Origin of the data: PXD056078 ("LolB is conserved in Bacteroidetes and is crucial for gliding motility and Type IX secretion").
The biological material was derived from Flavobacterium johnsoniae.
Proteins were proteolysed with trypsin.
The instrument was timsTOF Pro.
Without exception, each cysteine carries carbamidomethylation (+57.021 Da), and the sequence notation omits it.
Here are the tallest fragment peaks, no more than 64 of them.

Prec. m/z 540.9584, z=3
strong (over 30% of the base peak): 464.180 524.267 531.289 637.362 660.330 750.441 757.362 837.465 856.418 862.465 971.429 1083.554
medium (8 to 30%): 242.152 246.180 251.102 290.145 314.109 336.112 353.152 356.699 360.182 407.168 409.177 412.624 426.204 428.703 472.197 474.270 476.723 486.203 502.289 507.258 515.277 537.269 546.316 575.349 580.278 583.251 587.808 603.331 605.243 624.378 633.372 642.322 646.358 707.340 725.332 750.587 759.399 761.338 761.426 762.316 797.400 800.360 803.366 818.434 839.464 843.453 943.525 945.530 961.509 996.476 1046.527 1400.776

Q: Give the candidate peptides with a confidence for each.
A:
1. GYLLKGETVEGAIDR	confident, 99%

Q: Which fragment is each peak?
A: int GAI = 242.15, y2 = 290.15, y4 = 474.27, y5 = 531.29, b10-NH3^2 = 537.27, b5 = 575.35, y11^2 = 587.81, y6-H2O = 642.32, y6 = 660.33, y7 = 759.40, b7 = 761.43, b8 = 862.47, b9-H2O = 943.53, y10 = 1046.53, y13 = 1400.78

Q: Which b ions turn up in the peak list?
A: b5, b7 and b8.

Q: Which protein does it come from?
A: Ribonucleoside-diphosphate reductase, alpha chain (BKM63_19655, A0A1J7BNB6), residues 35 to 49.

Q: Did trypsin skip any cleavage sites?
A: 1 left uncut: after K5.

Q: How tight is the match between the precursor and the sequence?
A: Error +0.9 ppm vs. calculated m/z 540.9579.